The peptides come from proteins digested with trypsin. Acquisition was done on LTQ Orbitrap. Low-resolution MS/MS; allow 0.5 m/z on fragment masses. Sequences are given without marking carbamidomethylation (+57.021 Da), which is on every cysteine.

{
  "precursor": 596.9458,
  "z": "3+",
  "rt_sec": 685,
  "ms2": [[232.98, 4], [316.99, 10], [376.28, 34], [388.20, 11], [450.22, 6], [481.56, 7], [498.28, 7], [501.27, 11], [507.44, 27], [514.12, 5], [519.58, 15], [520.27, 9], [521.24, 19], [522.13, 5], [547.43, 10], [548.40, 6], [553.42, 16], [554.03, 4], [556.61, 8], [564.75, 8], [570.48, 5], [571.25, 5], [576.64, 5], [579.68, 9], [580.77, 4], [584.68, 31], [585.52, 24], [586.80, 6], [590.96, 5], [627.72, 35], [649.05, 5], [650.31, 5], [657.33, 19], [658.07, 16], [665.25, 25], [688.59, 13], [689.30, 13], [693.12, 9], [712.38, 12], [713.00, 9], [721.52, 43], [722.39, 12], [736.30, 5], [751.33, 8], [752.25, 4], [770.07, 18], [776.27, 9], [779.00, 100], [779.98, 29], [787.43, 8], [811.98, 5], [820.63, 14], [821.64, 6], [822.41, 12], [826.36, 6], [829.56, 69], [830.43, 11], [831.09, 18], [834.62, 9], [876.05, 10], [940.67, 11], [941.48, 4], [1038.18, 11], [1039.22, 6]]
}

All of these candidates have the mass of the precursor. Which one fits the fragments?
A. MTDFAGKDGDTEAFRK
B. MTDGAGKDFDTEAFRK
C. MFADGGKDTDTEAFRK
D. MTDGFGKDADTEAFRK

Candidate B, MTDGAGKDFDTEAFRK.

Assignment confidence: high, 99%
Peak assignments:
| m/z | ion |
|---|---|
| 232.98 | b2 |
| 376.28 | y6++ |
| 450.22 | y3 |
| 498.28 | y8-H2O++ |
| 507.44 | y8++ |
| 519.58 | b10++ or y14+++ |
| 521.24 | y4 |
| 522.13 | y4 13C |
| 553.42 | y15+++ |
| 564.75 | y9++ |
| 570.48 | b11++ |
| 650.31 | y5 |
| 657.33 | y11++ |
| 693.12 | y12++ |
| 721.52 | y13++ |
| 751.33 | y6 |
| 752.25 | y6 13C |
| 770.07 | y14-H2O++ |
| 776.27 | b8 |
| 779.00 | y14++ |
| 820.63 | y15-H2O++ |
| 829.56 | y15++ |